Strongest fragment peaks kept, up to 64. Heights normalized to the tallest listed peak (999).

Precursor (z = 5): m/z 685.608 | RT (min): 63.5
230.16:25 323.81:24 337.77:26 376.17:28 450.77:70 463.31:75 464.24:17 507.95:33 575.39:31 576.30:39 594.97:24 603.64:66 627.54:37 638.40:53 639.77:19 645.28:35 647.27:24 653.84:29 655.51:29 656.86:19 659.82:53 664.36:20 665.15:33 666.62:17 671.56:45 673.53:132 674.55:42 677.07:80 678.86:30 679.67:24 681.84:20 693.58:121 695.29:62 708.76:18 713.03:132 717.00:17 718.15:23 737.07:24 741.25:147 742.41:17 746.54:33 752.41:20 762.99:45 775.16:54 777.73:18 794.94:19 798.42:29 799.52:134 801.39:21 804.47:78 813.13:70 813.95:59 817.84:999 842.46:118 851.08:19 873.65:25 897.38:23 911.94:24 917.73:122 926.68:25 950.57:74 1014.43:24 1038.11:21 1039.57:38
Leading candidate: [+229.1629]-SK[+229.1629]PENSSSAPTGVK[+229.1629]PVRPGAAAALSK[+229.1629], 99%
Mods: a TMT 6/10/11-plex tag on the N-terminus, a TMT 6/10/11-plex tag on K2, a TMT 6/10/11-plex tag on K14 and a TMT 6/10/11-plex tag on K26; Formula: C139[13C]16H263N37[15N]4O44; Monoisotopic mass: 3423.0021 Da; Matched intensity: 10%; Bond coverage: 4 of 25; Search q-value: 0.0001; Taxon: Mus musculus
Fragment annotation:
376.17 y1
463.31 y2
464.24 y2 iso1
576.30 y3
693.58 y17^3+
917.73 y8 or y24^3+

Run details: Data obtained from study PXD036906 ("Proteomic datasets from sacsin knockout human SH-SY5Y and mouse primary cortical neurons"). The origin of the sample is Mus musculus. Enzymatic digestion was performed using trypsin. The method of fragmentation was CID. Fragment tolerance: 0.5 m/z.